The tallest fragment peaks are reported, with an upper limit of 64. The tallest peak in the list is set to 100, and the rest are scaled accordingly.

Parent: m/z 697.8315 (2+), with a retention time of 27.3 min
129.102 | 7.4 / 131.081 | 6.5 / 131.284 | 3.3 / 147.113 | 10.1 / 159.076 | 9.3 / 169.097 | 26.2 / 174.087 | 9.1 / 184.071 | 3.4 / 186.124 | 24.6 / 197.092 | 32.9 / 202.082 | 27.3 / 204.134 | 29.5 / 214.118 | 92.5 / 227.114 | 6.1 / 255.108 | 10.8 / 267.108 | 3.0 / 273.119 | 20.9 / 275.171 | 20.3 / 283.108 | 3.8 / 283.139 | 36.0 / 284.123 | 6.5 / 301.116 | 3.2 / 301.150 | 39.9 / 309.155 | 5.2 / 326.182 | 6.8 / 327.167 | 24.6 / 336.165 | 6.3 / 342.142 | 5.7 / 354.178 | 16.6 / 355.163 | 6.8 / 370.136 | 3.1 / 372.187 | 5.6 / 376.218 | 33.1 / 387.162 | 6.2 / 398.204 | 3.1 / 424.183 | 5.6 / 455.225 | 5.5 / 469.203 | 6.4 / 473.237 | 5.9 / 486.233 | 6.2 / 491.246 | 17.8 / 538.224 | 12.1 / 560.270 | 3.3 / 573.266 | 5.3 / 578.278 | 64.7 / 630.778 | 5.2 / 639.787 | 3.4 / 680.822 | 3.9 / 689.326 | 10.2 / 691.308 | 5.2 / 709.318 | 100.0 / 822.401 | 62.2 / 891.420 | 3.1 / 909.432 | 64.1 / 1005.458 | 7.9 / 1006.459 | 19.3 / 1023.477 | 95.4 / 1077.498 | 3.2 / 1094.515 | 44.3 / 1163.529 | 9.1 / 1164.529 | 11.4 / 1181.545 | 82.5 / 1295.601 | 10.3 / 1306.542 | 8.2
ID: VNSANSLMSDTAGK
How sure: 0.99
Could also be: none
Molecular formula: C55H95N17O23S
Calculated mass: 1393.6507 Da
Precursor mass error: -1.6 ppm
Share of listed intensity explained: 88%
Bonds covered: 12 of 13
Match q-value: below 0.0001
Source protein: fructose-bisphosphate aldolase (Pden_1920, A1B3C0)
Protein's organism: Paracoccus denitrificans
Matched peaks:
- y7, 709.318
- y10, 1023.477
- b2, 214.118
- y12, 1181.545
- y6, 578.278
- y9, 909.432
- y8, 822.401
- y11, 1094.515
- b3, 301.150
- b3-H2O, 283.139
- y4, 376.218
- b2-NH3, 197.092
- y2, 204.134
- int(NS), 202.082
- a2, 186.124
- int(NSA), 273.119
- y3, 275.171
- y10-NH3, 1006.459
- y5, 491.246
- b4-H2O, 354.178
- y12-NH3, 1164.529
- int(NSA-H2O), 255.108
- precursor-NH3^2+, 689.326
- y1, 147.113
- int(SA), 159.076
- int(NS-CO), 174.087
- y12-H2O, 1163.529
- y10-H2O, 1005.458
- y1-H2O, 129.102
- y7^2+, 355.163
- int(SA-CO), 131.081
- b3-NH3, 284.123
- b5-NH3, 469.203
- b5, 486.233
- int(NSAN), 387.162
- y5-H2O, 473.237
- b4, 372.187
- y9^2+, 455.225
- b6, 573.266
- y7-H2O, 691.308
- y13-NH3^2+, 639.787
- int(NS-H2O), 184.071
- y6-H2O, 560.270
- y9-H2O, 891.420

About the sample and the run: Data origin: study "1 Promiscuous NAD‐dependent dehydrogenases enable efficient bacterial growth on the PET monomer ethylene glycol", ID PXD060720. The sample was sourced from Paracoccus denitrificans SD1. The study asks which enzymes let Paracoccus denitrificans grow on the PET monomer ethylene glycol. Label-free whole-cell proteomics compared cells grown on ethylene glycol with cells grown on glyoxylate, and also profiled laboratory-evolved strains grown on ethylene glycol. Sample conditions: material: cells. Proteins were cut into peptides with trypsin. Spectra from Orbitrap Exploris 480, fragmentation method HCD.